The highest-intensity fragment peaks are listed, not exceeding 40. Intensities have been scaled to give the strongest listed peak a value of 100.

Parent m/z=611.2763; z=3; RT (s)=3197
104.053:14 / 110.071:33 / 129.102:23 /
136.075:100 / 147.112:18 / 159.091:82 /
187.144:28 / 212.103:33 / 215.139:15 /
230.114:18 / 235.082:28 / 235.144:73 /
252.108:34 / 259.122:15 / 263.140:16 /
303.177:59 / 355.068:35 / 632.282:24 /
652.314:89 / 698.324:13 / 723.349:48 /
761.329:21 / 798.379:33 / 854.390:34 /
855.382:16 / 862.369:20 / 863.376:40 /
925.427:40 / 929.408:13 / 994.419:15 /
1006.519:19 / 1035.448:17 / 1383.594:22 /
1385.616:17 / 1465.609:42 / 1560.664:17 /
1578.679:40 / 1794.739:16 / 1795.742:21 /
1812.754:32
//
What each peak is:
ion	m/z
Imm-M	104.053
Imm-H	110.071
Imm-Y	136.075
Imm-W	159.091
a2	235.144
b2	263.140
y2	303.177
y5	652.314
y6	723.349
b7-H2O	761.329
y7	854.390
y8	925.427
y13	1383.594
Rank 1: VYWSN[Deamidated]GAQAMAPHDQR (80%)
Precursor neutral mass: 1830.807 Da

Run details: Taxonomy: Drosophila melanogaster. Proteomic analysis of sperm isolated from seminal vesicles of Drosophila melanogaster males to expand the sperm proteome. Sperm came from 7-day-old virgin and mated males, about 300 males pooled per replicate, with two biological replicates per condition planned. Experimental condition: strain: w1118; material: sperm from seminal vesicles; time: 7 days old; medium: cornmeal medium. Digested with trypsin. Source instrument: Q Exactive.